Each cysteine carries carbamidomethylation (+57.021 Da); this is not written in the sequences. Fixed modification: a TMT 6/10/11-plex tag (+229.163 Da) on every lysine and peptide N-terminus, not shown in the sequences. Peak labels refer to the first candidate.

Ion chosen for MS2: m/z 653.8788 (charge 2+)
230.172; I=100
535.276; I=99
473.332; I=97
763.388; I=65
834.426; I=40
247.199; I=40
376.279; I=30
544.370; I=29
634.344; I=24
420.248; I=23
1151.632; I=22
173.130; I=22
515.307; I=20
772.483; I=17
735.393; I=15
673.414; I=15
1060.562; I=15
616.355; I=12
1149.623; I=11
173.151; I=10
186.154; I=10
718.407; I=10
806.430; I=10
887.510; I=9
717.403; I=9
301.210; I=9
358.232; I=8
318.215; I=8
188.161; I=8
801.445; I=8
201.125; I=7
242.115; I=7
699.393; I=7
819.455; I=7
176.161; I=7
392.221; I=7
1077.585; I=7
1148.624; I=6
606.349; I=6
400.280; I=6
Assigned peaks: 376.279 (y1) | 473.332 (y2) | 544.370 (y3) | 673.414 (y4) | 772.483 (y5) | 887.510 (y6) | 420.248 (b1) | 535.276 (b2) | 634.344 (b3) | 763.388 (b4) | 834.426 (b5) | 606.349 (a3) | 735.393 (a4) | 806.430 (a5) | 230.172 (cleaved tag)
Match: W[Trp->Kynurenin]DVEAPK (confidence 0.90)
PTMs: oxidation to kynurenine on W1
Chemical formula: C54[13C]8H97N11[15N]2O17
Theoretical neutral mass: 1305.7334 Da
Precursor mass error: +7.3 ppm
Intensity explained: 67%
Bonds covered: 6 of 6
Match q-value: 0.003

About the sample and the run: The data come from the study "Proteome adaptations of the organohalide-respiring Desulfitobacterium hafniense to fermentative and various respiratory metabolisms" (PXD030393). Organism of origin: Desulfitobacterium hafniense DCB-2. Sample details: strain: DCB-2; material: cells; extract: OFF-Gel peptide fraction; fraction: 01. The digesting enzyme was trypsin. Spectra from Orbitrap Fusion Lumos, fragmentation method HCD.